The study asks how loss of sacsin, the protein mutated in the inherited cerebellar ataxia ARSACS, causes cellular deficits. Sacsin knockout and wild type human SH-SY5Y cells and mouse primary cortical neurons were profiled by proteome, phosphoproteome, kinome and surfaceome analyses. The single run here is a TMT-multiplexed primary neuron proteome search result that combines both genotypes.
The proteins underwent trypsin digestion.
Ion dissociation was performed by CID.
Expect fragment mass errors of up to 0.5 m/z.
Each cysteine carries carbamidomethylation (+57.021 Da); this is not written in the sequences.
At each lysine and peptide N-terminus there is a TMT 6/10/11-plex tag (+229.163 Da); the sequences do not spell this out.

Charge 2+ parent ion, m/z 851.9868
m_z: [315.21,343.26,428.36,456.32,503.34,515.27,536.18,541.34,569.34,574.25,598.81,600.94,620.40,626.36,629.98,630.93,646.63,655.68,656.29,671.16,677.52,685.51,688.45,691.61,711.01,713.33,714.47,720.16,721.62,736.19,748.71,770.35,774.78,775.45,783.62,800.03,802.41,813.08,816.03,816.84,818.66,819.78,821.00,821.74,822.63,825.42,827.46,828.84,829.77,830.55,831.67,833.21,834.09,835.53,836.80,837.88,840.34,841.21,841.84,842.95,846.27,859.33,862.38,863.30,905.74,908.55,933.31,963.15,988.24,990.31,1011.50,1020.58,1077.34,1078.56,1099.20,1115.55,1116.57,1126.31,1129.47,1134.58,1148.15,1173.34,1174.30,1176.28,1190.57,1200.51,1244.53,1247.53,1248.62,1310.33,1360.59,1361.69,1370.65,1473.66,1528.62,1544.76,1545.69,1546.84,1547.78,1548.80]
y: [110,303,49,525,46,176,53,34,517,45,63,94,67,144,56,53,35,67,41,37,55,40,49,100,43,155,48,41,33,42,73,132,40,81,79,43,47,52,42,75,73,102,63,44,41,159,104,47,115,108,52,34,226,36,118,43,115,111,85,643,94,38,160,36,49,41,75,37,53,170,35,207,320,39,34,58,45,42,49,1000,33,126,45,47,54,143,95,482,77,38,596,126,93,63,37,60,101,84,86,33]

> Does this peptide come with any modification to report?
The answer is no.

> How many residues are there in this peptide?
Number of residues: 16.

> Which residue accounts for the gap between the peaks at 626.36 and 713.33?
Delta = 86.97; match: serine (S) (residue mass 87.03).

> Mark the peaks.
315.21 a1+
343.26 b1+
456.32 b2+
503.34 y5+
541.34 a3+
569.34 b3+
574.25 y6+
626.36 b4+
671.16 y7-NH3+
685.51 a5+
688.45 y7+
713.33 b5+
714.47 b5+ 13C
770.35 b6+
775.45 y8+
842.95 p-H2O++
862.38 y9+
863.30 y9+ 13C
933.31 y10+
990.31 y11+
1077.34 y12+
1129.47 b10+
1134.58 y13+
1200.51 b11+
1247.53 y14+
1248.62 y14+ 13C
1360.59 y15+
1361.69 y15+ 13C
1370.65 b13+
1528.62 b15+

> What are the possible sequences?
ILLGSGASSNAGLTGR 0.99

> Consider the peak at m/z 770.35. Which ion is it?
mz=770.35; ion=b6+; description=the first 6 residues (ILLGSG), charge 1+

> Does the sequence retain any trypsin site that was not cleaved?
Zero.